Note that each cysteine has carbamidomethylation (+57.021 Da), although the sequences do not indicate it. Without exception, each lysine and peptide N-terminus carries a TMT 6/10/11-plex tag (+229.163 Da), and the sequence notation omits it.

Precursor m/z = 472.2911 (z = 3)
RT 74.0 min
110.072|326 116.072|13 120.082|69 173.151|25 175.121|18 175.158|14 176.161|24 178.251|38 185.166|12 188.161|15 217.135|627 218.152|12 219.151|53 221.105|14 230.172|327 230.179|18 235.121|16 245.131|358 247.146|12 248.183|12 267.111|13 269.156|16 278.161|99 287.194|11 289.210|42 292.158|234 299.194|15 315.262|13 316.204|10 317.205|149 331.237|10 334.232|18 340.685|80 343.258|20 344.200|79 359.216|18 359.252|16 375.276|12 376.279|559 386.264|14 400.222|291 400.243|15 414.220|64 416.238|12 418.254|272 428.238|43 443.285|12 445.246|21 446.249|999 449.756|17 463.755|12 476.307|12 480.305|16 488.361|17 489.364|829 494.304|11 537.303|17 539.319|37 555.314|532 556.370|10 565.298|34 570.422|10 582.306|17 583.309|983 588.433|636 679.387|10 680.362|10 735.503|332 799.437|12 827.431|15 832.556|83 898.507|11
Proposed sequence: SEHPFVLK [almost certain]
Elemental formula: C61[13C]8H109N13[15N]2O16
Monoisotopic mass: 1413.8386 Da
Precursor error: +9.1 ppm
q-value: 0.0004
Taxon: Desulfitobacterium hafniense
Precursor neutral mass: 1413.851 Da
Fragment assignments: 110.07 [immonium H] | 120.08 [immonium F] | 217.14 [internal PF-CO] | 219.15 [internal FV-CO] | 230.17 [whole tag] | 235.12 [internal HP] | 245.13 [internal PF] | 247.15 [internal FV] | 267.11 [internal EH] | 289.21 [a1+] | 292.16 [b3++] | 317.21 [b1+] | 340.69 [b4++] | 344.20 [internal PFV] | 359.25 [y1-NH3+] | 376.28 [y1+] | 414.22 [b5++] | 418.25 [a2+] | 428.24 [b2-H2O+] | 446.25 [b2+] | 463.76 [b6++] | 489.36 [y2+] | 555.31 [a3+] | 565.30 [b3-H2O+] | 570.42 [y3-H2O+] | 583.31 [b3+] | 588.43 [y3+] | 680.36 [b4+] | 735.50 [y4+] | 799.44 [a5+] | 827.43 [b5+] | 832.56 [y5+]

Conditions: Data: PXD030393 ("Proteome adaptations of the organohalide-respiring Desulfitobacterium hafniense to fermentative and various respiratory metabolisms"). Sample: Desulfitobacterium hafniense DCB-2. The sample: strain: DCB-2; material: cells; extract: OFF-Gel peptide fraction; fraction: 09. Proteolysis: trypsin. For these measurements the instrument was Orbitrap Fusion Lumos and fragmentation was done by HCD.